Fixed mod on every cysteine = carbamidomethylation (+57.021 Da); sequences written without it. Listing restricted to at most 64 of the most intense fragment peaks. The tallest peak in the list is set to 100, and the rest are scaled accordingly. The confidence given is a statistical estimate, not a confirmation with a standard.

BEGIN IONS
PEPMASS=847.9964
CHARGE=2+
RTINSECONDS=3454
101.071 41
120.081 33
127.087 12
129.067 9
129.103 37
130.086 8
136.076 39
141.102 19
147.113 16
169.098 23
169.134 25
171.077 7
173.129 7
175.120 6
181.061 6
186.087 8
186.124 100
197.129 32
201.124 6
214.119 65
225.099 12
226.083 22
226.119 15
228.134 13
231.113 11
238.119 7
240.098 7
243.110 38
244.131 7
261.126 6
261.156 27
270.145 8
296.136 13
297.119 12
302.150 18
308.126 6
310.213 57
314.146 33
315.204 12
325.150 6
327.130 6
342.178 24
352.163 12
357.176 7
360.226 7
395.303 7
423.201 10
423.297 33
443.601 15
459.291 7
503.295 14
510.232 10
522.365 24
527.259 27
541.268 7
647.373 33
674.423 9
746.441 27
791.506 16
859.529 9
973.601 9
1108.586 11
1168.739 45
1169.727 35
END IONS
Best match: NVQNAPVLIVSTVVNK
Match confidence: confident
Modifications: none | Error: +3.3 ppm | Bonds covered: 10 of 15 | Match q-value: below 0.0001 | Neutral mass: 1693.978 Da | Stretches of unproven order: N1-V2, N4-A5, P6-L8, S11-T12
Identified fragments:
- Imm-Q, 101.071
- y(1)-H2O+, 129.103
- y(1)-NH3+, 130.086
- y(1)+, 147.113
- a(2)+, 186.124
- b(2)+, 214.119
- y(2)-NH3+, 244.131
- y(2)+, 261.156
- internal PVL, 310.213
- internal QNA, 314.146
- b(3)-NH3+, 325.150
- b(3)+, 342.178
- y(3)+, 360.226
- internal PVLI, 423.297
- y(4)+, 459.291
- b(5)-NH3+, 510.232
- internal PVLIV, 522.365
- b(5)+, 527.259
- y(6)+, 647.373
- y(7)+, 746.441
- y(8)+, 859.529
- y(11)+, 1168.739

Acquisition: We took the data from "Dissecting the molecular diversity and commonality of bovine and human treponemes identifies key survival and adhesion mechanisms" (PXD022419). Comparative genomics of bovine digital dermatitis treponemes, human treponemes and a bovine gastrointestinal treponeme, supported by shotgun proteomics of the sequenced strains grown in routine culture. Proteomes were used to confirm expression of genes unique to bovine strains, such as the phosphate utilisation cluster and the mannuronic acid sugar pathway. Digestion of the proteins employed trypsin. The measurements were made on Q Exactive.